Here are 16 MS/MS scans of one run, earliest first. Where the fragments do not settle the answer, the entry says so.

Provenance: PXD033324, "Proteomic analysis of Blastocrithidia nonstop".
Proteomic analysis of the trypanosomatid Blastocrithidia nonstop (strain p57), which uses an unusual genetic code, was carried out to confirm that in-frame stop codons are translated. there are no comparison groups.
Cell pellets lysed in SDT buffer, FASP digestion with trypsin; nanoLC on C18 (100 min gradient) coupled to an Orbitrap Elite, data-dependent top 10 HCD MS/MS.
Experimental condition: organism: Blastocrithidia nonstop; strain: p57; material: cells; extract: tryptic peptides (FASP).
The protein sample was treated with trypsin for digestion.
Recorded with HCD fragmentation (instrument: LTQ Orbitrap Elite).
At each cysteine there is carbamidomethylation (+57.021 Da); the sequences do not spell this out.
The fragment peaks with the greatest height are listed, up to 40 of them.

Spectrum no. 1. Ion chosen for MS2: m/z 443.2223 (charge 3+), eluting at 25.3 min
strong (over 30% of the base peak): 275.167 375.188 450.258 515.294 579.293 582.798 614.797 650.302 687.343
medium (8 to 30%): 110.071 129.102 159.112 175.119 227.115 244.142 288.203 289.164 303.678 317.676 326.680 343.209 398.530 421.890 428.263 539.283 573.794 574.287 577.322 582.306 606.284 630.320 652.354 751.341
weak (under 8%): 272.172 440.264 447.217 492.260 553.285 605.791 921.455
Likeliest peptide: VSRPHGN[+0.9840]SGM[+15.9949]LR
Chance of being right: 0.99
Mass error: -0.9 ppm
Peak assignments:
582.80,y11-CH4SO^2
515.29,y5-CH4SO
614.80,y11^2
579.29,y5
375.19,b7^2
687.34,y7-CH4SO
289.16,b5^2
110.07,imm(H)
175.12,y1
421.89,prec-CH4SO^3
630.32,y6-CH4SO
751.34,y7
343.21,b3
428.26,y4-CH4SO
317.68,b6^2
577.32,b5
606.28,y11-NH3^2
288.20,y2
159.11,a2
921.46,y9-CH4SO
605.79,y11-H2O^2
447.22,b9^2
492.26,y4
440.26,b4

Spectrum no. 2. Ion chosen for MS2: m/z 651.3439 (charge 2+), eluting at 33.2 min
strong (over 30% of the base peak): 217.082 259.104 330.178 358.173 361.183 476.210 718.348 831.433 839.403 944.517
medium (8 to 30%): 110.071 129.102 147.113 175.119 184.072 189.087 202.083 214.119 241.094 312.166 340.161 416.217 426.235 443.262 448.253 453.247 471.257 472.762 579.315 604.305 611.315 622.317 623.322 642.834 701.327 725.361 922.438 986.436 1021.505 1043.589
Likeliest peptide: GSGGVLLNKN[+0.9840]GER
Chance of being right: 0.99
Mass error: -0.2 ppm
Peak assignments:
944.52,y8
831.43,y7
718.35,y6
361.18,y3
476.21,y4
330.18,a5
259.10,b4
358.17,b5
175.12,y1
472.76,y8^2
443.26,a6
604.31,y5
340.16,b5-H2O
471.26,b6
453.25,b6-H2O
579.32,y11^2
701.33,y6-NH3
214.12,int GGV
241.09,b4-H2O
184.07,b3-H2O
416.22,y7^2
202.08,b3
642.83,prec-NH3^2
1043.59,y9

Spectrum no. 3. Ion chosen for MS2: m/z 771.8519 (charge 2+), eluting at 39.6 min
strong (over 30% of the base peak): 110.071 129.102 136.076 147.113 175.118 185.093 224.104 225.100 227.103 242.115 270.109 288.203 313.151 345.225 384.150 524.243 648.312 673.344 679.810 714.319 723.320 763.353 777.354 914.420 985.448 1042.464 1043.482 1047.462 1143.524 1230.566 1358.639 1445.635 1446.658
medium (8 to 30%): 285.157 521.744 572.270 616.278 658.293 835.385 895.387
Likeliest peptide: PSGASTGAHEACELR
Chance of being right: 0.99
Mass error: -0.0 ppm
Peak assignments:
175.12,y1
1042.46,y9
110.07,imm(H)
914.42,y7
313.15,b4
777.35,y6
242.12,b3
1230.57,y11
648.31,y5
723.32,y14^2
288.20,y2
1143.52,y10
185.09,b2
1445.64,y14
679.81,y13^2
985.45,y8
224.10,b3-H2O
714.32,y14-H2O^2
763.35,prec-NH3^2
285.16,a4
521.74,y9^2
572.27,y10^2
895.39,b10

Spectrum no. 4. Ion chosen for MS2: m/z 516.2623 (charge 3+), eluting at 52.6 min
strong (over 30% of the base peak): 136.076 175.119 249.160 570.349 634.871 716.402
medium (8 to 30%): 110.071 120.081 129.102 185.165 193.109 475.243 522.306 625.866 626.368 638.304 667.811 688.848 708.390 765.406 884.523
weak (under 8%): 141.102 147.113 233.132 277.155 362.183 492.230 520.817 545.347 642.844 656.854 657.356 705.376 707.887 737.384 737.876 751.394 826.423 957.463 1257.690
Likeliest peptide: APARPGPM[+15.9949]LYGWGR isolated at M+2
Chance of being right: 0.75
Other possibilities: APARP[+15.9949]GPMLYGWGR isolated at M+2 (0.10)
The site of the modification is ambiguous.
Peak assignments under the best match:
136.08,imm(Y)
175.12,y1
475.24,y4
638.30,y5
688.85,y12^2
657.36,y12-CH4SO^2 13C
656.85,y12-CH4SO^2
751.39,y6
705.38,y13-CH4SO^2
737.38,y13^2
141.10,a2

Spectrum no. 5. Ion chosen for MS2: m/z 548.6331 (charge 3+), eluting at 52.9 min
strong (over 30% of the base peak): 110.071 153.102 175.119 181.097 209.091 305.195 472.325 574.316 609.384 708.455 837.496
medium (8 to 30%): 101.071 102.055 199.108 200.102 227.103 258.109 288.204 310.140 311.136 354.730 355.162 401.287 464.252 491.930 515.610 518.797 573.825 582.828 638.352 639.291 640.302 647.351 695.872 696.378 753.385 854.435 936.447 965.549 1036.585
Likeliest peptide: VAT[-18.0106]PEQAQEVHALLR
Chance of being right: 0.35
Other possibilities: VAT[-18.0106]PEQAQEVHALIR (0.35)
The I/L forms fit the peaks equally well.
Peak assignments under the best match:
609.38,y5
472.33,y4
181.10,int T[-18.0106]P
305.20,y5^2
110.07,imm(H)
209.09,int PE-H2O
574.32,y10-NH3^2
708.46,y6
837.50,y7
153.10,b2-H2O
175.12,y1
647.35,y11^2
965.55,y8
310.14,int T[-18.0106]PE
1036.59,y9
401.29,y3
518.80,y9^2
101.07,imm(Q)
515.61,y14^3
491.93,y13^3
696.38,y12^2 13C
227.10,int PE
582.83,y10^2
354.73,y6^2
355.16,int PEQ
199.11,int PE-CO
464.25,y12^3
258.11,int EQ
573.83,y10-H2O^2
102.06,imm(E)
695.87,y12^2
200.10,int QA
288.20,y2
936.45,b9

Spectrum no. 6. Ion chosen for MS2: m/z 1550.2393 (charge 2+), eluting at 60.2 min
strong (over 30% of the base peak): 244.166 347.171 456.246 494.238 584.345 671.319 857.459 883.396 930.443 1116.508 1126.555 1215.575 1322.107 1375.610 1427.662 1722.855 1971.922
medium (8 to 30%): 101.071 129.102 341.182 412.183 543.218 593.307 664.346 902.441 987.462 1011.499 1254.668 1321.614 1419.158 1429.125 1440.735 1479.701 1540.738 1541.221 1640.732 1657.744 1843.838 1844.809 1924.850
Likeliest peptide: AFQFVAEHGEVCPANWKPGDAAMKPDPK isolated at M+2
Chance of being right: 0.99
Peak assignments:
1126.56,y11
244.17,y2
1427.66,b26^2
347.17,b3
456.25,y4
1116.51,b10
1375.61,b12
1215.58,b11
1971.92,b17
494.24,b4
930.44,b8
857.46,y8
1322.11,b24^2 13C
584.35,y5
1722.86,y16
1657.74,b15
412.18,int PGDAA
593.31,b5
1540.74,prec-NH3^2
1843.84,b16
1419.16,b26-NH3^2
101.07,imm(Q)
987.46,b9
1254.67,y12
664.35,b6
1011.50,y10-H2O
1321.61,b24^2
1640.73,b15-NH3
341.18,y3-H2O
129.10,y1-H2O
1440.74,y13

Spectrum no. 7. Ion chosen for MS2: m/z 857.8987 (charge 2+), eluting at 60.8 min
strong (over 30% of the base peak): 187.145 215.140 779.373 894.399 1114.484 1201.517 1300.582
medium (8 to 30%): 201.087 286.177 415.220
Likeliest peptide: TLAEVSGYN[+0.9840]GTDMVTR
Chance of being right: 0.90
Mass error: -3.0 ppm
Peak assignments:
1201.52,y11
187.15,a2
779.37,y7
215.14,b2
1114.48,y10
894.40,y8
1300.58,y12
286.18,b3
201.09,int AE
415.22,b4

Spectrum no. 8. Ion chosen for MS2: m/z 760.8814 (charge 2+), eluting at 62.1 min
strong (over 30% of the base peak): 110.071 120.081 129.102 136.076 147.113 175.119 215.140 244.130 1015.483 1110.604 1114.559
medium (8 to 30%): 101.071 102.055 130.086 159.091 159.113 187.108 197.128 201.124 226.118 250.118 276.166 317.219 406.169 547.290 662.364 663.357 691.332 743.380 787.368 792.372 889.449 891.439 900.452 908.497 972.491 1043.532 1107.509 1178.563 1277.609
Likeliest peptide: SVGVAAM[+15.9949]QMVNEIR
Chance of being right: 0.75
Peak assignments:
1114.56,y10-CH4SO
175.12,y1
244.13,b3
187.11,b2
102.06,imm(E)
159.11,a2
101.07,imm(Q)
1043.53,y9-CH4SO
226.12,b3-H2O
1178.56,y10
889.45,y7
972.49,y8-CH4SO
743.38,y6-H2O
1107.51,y9
1277.61,y11

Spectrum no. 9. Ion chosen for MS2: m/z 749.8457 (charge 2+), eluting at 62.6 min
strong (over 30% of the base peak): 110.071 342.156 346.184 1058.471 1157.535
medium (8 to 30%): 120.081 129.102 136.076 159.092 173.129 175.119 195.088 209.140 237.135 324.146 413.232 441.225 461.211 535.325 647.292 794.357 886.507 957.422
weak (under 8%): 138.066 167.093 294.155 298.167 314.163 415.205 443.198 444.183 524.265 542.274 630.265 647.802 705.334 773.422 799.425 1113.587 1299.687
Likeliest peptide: FGHVTYFWN[+0.9840]GNR
Chance of being right: 0.98
Mass error: -1.4 ppm
Peak assignments:
342.16,b3
1058.47,y8
110.07,imm(H)
346.18,y3
1157.54,y9
461.21,y4
957.42,y7
209.14,int HV-CO
159.09,imm(W)
794.36,y6
237.14,int HV
195.09,int GH
175.12,y1
647.29,y5
413.23,a4
441.23,b4
136.08,imm(Y)
324.15,b3-H2O
120.08,imm(F)
314.16,a3
444.18,y4-NH3
647.80,y10^2
294.16,int GHV
542.27,b5
524.27,b5-H2O
167.09,int GH-CO
443.20,y4-H2O
630.27,y5-NH3
705.33,b6

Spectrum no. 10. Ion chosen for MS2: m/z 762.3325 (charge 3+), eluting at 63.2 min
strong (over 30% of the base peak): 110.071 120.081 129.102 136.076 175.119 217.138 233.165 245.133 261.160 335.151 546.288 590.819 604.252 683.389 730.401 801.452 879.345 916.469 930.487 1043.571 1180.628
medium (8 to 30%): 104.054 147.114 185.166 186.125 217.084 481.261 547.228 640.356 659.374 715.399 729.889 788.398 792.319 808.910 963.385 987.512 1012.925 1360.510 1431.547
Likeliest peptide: VFLLDEHAGCTYSGMGPDCR
Chance of being right: 0.90
Mass error: +2.0 ppm
Peak assignments:
110.07,imm(H)
120.08,imm(F)
335.15,y2
175.12,y1
136.08,imm(Y)
879.35,y8
604.25,y5
1360.51,y12
1431.55,y13
792.32,y7
963.39,y17^2
547.23,y4
104.05,imm(M)

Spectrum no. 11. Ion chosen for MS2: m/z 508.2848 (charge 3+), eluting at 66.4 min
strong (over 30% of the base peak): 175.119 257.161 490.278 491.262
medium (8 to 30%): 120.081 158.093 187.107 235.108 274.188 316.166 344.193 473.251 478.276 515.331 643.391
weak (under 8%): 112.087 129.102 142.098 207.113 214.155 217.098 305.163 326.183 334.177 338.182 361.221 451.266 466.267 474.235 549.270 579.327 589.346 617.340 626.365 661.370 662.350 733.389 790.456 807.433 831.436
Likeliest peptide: KFADSLAFQVQIR
Chance of being right: 0.99
Mass error: +1.4 ppm
Peak assignments:
175.12,y1
120.08,imm(F)
158.09,y1-NH3
515.33,y4
643.39,y5
790.46,y6
733.39,b7
549.27,b5
662.35,b6
626.37,y5-NH3
112.09,imm(R-NH3)

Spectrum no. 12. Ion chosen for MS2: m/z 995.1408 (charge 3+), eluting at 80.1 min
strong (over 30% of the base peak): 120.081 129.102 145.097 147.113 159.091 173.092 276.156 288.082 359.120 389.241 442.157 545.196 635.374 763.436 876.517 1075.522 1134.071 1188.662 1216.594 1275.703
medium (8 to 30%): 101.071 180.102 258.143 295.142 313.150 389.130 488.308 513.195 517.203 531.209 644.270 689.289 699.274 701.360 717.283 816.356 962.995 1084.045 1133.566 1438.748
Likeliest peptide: SSNGDAWVQDAN[+0.9840]GKQYSPSQVGAFVLEK
Chance of being right: 0.65
Peak assignments:
763.44,y7
389.24,y3
129.10,y1-H2O
276.16,y2
147.11,y1
1134.07,y21^2 13C
359.12,int DAN[+0.9840]G
159.09,imm(W)
1075.52,y20-NH3^2
635.37,y5
120.08,imm(F)
1084.05,y20^2
1133.57,y21^2
488.31,y4
313.15,int PSQ
295.14,int PSQ-H2O
101.07,imm(Q)
258.14,y2-H2O

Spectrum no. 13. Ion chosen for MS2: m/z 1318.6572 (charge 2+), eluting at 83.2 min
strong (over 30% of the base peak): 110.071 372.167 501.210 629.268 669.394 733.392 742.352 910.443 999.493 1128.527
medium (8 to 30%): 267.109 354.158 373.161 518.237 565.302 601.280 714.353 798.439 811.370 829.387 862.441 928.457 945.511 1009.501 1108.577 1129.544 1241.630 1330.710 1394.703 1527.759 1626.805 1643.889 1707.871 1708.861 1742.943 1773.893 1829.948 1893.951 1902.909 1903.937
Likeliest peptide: AYHEQLSVAEITNSVFEPAGMLTK isolated at M+1
Chance of being right: 0.90
Peak assignments:
372.17,b3
629.27,b5
742.35,b6
501.21,b4
910.44,b8-H2O
110.07,imm(H)
1128.53,b10
999.49,b9
811.37,b7-H2O
829.39,b7
267.11,int HE
928.46,b8
1241.63,b11
1394.70,y13
1708.86,y16 13C
1893.95,y18
1707.87,y16
354.16,b3-H2O
1129.54,b21-NH3^2

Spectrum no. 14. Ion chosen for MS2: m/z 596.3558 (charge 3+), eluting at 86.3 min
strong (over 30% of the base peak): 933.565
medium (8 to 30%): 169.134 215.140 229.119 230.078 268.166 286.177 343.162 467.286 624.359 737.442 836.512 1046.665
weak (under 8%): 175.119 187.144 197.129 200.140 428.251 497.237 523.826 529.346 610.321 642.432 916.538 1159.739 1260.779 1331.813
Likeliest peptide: IN[+0.9840]NIATLLPVLNHVVR
Chance of being right: 0.85
Other possibilities: INN[+0.9840]IATLLPVLNHVVR (0.05)
Mass error: -0.5 ppm
Peak assignments under the best match:
933.57,y8
467.29,y8^2
230.08,int N[+0.9840]N
343.16,b3
268.17,int IAT-H2O
737.44,y6
624.36,y5
215.14,int TL
286.18,int IAT
836.51,y7
169.13,int PV-CO
229.12,b2
187.14,int TL-CO
610.32,b6-H2O
175.12,y1
197.13,int PV
1331.81,y12
1260.78,y11
1159.74,y10
916.54,y8-NH3
523.83,y9^2

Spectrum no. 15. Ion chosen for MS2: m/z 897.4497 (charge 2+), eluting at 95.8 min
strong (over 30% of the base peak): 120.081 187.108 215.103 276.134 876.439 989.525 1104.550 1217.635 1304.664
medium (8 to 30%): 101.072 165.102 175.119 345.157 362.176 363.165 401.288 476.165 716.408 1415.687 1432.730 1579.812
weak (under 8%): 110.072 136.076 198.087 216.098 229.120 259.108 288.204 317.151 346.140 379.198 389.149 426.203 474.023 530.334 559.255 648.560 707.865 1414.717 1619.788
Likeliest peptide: DVFQSLDLCWQ[+0.9840]LLR
Chance of being right: 0.99
Mass error: +1.7 ppm
Peak assignments:
1304.66,y10
120.08,imm(F)
1104.55,y8
1217.64,y9
187.11,a2
876.44,y6
989.53,y7
276.13,int FQ
215.10,b2
1432.73,y11
175.12,y1
716.41,y5
1415.69,y11-NH3
345.16,int FQS-H2O
362.18,b3
401.29,y3
1579.81,y12
363.17,int FQS
101.07,imm(Q)
530.33,y4
216.10,int QS
559.26,b5-H2O
707.87,y11-H2O^2
288.20,y2
1619.79,b13
1414.72,y11-H2O
198.09,int QS-H2O
229.12,int LD
389.15,int DLC

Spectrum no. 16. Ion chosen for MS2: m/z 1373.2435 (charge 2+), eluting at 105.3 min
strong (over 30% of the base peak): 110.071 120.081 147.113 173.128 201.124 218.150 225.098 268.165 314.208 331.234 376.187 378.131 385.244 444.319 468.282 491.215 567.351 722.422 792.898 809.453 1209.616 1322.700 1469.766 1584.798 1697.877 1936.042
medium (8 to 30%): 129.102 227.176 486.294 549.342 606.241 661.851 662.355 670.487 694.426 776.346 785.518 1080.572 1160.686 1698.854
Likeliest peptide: TVIATVHSPSSELFDLFDDLLLLAK isolated at M+1
Chance of being right: 0.99
Peak assignments:
201.12,b2
809.45,b8
468.28,b5-H2O
567.35,b6-H2O
792.90,b15^2
1936.04,y17
722.42,b7
218.15,y2
1584.80,b15
331.23,y3
314.21,b3
1209.62,b12
444.32,y4
1322.70,b13
173.13,a2
385.24,b4
225.10,int HS
147.11,y1
1469.77,b14
110.07,imm(H)
378.13,int FDD
491.22,int DLFD
376.19,int LFD
120.08,imm(F)
1697.88,b16
486.29,b5
662.36,b13^2 13C
694.43,a7
1080.57,b11
129.10,y1-H2O
227.18,int LL
785.52,y7
1160.69,y10
661.85,b13^2
670.49,y6